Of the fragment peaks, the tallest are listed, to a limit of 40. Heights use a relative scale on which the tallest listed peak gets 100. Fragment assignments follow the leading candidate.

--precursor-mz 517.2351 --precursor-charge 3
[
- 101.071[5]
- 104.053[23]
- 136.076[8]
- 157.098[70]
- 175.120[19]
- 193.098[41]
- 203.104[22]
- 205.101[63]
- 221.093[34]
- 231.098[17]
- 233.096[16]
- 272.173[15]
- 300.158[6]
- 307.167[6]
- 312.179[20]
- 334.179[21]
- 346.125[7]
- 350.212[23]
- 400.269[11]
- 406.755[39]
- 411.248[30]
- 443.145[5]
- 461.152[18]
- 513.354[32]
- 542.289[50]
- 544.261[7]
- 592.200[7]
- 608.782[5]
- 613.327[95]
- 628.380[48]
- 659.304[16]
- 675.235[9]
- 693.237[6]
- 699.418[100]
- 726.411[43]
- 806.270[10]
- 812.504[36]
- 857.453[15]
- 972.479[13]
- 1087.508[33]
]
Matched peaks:
175.120,y1 +R
312.179,y2 +H
411.248,y3 +V
542.289,y4 +M
613.327,y5 +A
307.167,y5++
726.411,y6 +L
857.453,y7 +M
972.479,y8 +D
1087.508,y9 +D
544.261,y9++
608.782,y10++ +E
659.304,y11++ +T
233.096,b2 +TM
693.237,b6
675.235,b6-H2O
806.270,b7-H2O
205.101,a2
203.104,int(TE-CO)
231.098,int(TE)
346.125,int(TED)
461.152,int(TEDD)
104.053,M immonium
Proposed sequence: TMTEDDMLAMVHR
Certainty: 0.99
Chemical formula: C62H104N18O22S3
Monoisotopic mass: 1548.6735 Da
Precursor mass error: +6.4 ppm
Intensity explained: 52%
Cleavages seen: 11 of 12
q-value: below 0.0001
Species: Nitratidesulfovibrio vulgaris

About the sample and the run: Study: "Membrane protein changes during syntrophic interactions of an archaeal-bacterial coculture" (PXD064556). Organisms in this study: Nitratidesulfovibrio vulgaris str. Hildenborough and Methanococcus maripaludis S2. The sample: material: whole cells; medium: CCMA medium, anaerobic, 37 °C; time: stationary phase. The proteins had been digested by trypsin. Setup: Orbitrap Exploris 480, HCD.